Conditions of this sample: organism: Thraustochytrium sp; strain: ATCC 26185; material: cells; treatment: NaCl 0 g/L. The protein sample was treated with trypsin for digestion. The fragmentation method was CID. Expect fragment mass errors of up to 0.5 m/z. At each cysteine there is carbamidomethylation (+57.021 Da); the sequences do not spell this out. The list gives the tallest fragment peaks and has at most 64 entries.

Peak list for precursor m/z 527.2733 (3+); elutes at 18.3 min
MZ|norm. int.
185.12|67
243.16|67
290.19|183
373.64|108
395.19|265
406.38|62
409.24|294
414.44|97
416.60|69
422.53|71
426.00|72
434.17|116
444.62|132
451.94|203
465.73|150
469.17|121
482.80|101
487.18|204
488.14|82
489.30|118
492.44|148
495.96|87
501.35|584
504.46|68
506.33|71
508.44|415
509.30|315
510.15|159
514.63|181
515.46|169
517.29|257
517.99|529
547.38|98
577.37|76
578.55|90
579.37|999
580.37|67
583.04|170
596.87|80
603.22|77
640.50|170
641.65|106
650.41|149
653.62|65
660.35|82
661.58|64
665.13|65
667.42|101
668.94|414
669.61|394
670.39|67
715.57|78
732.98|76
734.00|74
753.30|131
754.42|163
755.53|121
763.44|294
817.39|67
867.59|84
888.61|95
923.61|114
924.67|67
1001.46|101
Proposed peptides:
- LEKEM(+15.99)VALAPSTM(+15.99)K: near certain
Molecular formula: C67H118N16O23S2 | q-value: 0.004
Matched peaks: b2 243.16; y5^2 290.19; y3 395.19; b8^2 465.73; b9-H2O^2 492.44; b9^2 501.35; y5 579.37; y5 isotope 580.37; y6 650.41; y12^2 669.61; y7 763.44; b7 817.39; b9 1001.46